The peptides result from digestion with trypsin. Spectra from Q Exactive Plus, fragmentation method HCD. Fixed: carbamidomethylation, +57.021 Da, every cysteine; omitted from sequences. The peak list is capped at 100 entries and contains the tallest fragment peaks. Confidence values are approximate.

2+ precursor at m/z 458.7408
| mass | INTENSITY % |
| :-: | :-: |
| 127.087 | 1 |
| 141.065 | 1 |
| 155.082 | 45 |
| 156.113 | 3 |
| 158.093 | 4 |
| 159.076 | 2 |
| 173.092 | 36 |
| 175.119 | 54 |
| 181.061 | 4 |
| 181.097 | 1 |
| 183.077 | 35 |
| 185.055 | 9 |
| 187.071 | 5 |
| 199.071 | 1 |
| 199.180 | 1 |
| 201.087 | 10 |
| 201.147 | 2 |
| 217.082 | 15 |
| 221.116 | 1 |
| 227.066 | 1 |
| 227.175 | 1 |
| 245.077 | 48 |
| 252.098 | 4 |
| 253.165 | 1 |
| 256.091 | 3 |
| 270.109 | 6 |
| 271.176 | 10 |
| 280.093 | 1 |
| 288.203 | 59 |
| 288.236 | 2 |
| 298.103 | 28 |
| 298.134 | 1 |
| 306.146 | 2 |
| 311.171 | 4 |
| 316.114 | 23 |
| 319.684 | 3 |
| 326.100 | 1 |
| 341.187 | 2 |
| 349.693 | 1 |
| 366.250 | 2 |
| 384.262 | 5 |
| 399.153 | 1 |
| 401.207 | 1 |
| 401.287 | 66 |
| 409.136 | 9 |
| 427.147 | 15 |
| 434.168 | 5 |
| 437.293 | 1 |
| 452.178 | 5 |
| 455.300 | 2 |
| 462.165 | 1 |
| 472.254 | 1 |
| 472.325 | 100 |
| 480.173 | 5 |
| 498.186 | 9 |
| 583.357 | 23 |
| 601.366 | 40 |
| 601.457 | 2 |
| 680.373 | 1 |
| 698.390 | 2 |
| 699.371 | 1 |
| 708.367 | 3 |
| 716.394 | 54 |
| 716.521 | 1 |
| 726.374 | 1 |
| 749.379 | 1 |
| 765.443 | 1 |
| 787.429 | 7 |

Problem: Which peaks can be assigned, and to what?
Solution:
ion	m/z
y1 +R	175.119
y2 +L	288.203
y3 +L	401.287
y4 +A	472.325
y5 +E	601.366
y6 +D	716.394
y7 +A	787.429
b2 +EA	201.087
b3 +D	316.114
y1-NH3	158.093
y2-NH3	271.176
y3-NH3	384.262
y4-NH3	455.300
y5-H2O	583.357
y6-NH3	699.371
y6-H2O(2+)	349.693
b2-H2O	183.077
b3-H2O	298.103
b4-H2O	427.147
b5-H2O	498.186
a2	173.092
int(AD-CO)	159.076
int(AD)	187.071
int(LL-CO)	199.180
int(DE-CO)	217.082
int(DE-H2O)	227.066
int(LL)	227.175
int(DE)	245.077

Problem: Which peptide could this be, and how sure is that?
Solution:
- EADEALLR (0.99)

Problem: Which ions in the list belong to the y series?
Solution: y1, y2, y3, y4, y5, y6 and y7.